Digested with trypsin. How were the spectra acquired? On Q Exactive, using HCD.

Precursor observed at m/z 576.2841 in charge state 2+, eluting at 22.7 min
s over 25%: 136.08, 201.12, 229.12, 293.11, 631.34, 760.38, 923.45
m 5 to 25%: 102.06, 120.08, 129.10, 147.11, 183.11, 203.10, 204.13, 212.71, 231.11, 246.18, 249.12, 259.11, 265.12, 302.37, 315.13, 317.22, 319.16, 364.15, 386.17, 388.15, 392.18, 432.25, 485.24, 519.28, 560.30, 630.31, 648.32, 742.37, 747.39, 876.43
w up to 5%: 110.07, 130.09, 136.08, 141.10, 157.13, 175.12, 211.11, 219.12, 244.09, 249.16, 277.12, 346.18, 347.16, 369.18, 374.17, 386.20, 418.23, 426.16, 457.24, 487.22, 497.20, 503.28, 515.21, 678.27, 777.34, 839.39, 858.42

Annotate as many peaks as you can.
147.11  y1 +K
246.18  y2 +V
317.22  y3 +A
432.25  y4 +D
503.28  y5 +A
560.30  y6 +G
631.34  y7 +A
760.38  y8 +E
923.45  y9 +Y
229.12  b2 +DL
392.18  b3 +Y
129.10  y1-18
130.09  y1-17
742.37  y8-18
211.11  b2-18
374.17  b3-18
201.12  a2
244.09  internal-GAD
265.12  internal-YE-28
293.11  internal-YE
315.13  internal-AGAD
364.15  internal-YEA
102.06  immonium E
136.08  immonium Y

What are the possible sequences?
DLYEAGADAVK
Confidence in the match: confident, 99%
Another precursor seems to contribute: EFEVETVDGK, charge 2, m/z 576.78; its peaks: y2 204.13, b2 277.12, y3 319.16, y4 418.23, y5 519.28, y6 648.32, y7 747.39, y8 876.43